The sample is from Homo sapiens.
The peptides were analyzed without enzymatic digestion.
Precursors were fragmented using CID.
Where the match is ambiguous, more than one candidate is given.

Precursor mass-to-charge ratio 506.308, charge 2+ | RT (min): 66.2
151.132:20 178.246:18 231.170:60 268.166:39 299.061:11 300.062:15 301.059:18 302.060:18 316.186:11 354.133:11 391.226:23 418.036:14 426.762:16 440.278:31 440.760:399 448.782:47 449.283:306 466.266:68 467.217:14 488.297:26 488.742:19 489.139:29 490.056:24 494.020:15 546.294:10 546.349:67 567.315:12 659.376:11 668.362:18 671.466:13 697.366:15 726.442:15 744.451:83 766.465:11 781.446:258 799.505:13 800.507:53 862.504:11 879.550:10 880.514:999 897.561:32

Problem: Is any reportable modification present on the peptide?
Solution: No, nothing to report.

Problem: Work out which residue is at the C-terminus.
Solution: Leucine or isoleucine, i.e. L/I.

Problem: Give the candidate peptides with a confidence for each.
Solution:
#1 APVPTTTLVL (confidence 99%)

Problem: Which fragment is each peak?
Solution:
mz,ion
231.170,y2+
546.349,y5+
744.451,y7+
268.166,b3+
466.266,b5+
567.315,b6+
668.362,b7+
781.446,b8+
880.514,b9+
726.442,y7-H2O+
862.504,b9-H2O+
316.186,TTL internal
Probable second peptide in the scan: SPFLTITSM[Oxidation] (2+), giving y3+ 354.133, y4+ 467.217, b5+ 546.294, b6+ 659.376